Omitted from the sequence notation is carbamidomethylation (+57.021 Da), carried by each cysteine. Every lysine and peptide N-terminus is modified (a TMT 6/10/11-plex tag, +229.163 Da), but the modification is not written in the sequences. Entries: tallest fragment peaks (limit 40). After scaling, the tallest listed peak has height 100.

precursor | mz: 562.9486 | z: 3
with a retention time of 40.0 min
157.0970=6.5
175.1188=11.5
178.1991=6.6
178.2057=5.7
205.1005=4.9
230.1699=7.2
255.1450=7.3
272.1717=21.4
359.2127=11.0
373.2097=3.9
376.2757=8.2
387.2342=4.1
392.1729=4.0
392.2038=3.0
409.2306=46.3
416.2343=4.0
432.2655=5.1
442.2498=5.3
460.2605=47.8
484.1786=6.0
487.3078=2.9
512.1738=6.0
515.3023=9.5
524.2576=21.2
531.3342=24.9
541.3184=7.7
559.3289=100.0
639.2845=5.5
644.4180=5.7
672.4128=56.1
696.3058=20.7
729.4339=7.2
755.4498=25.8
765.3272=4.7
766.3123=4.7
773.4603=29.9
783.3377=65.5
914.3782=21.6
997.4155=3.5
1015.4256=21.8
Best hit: ETVITMSGDDHPR
Certainty: 0.99
Mods: only the fixed ones
Molecular formula: C67[13C]4H116N19[15N]O25S
Error: -0.4 ppm
Bonds covered: 12 of 12
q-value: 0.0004
Protein's organism: Mus musculus
Observed mass: 1685.824 Da
Residues whose order the peaks leave open: none
Interpreted peaks:
157.0970=6.5 "unassigned"
175.1188=11.5 "y1"
178.1991=6.6 "unassigned"
178.2057=5.7 "unassigned"
205.1005=4.9 "unassigned"
230.1699=7.2 "tag ion"
255.1450=7.3 "y2-NH3"
272.1717=21.4 "y2"
359.2127=11.0 "b1"
373.2097=3.9 "unassigned"
376.2757=8.2 "unassigned"
387.2342=4.1 "unassigned"
392.1729=4.0 "y7++"
392.2038=3.0 "y3-NH3"
409.2306=46.3 "y3"
416.2343=4.0 "unassigned"
432.2655=5.1 "a2"
442.2498=5.3 "b2-H2O"
460.2605=47.8 "b2"
484.1786=6.0 "unassigned"
487.3078=2.9 "unassigned"
512.1738=6.0 "unassigned"
515.3023=9.5 "unassigned"
524.2576=21.2 "y4"
531.3342=24.9 "a3"
541.3184=7.7 "b3-H2O"
559.3289=100.0 "b3"
639.2845=5.5 "y5"
644.4180=5.7 "a4"
672.4128=56.1 "b4"
696.3058=20.7 "y6"
729.4339=7.2 "unassigned"
755.4498=25.8 "b5-H2O"
765.3272=4.7 "y7-H2O"
766.3123=4.7 "y7-NH3"
773.4603=29.9 "b5"
783.3377=65.5 "y7"
914.3782=21.6 "y8"
997.4155=3.5 "y9-H2O"
1015.4256=21.8 "y9"

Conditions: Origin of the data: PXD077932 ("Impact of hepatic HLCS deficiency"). Sample origin: Mus musculus. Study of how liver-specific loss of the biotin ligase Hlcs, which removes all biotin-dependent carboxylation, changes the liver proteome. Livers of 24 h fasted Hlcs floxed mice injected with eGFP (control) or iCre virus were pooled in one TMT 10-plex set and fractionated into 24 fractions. Conditions of this sample: run type: fraction series; material: liver; genotype: Hlcs floxed; time: 24 h fasted; tmt mix: eGFP-injected control and iCre-injected Hlcs liver knockout; fraction: 23. Peptides were generated by digestion with trypsin. Instrument = Orbitrap Fusion Lumos; fragmentation = HCD.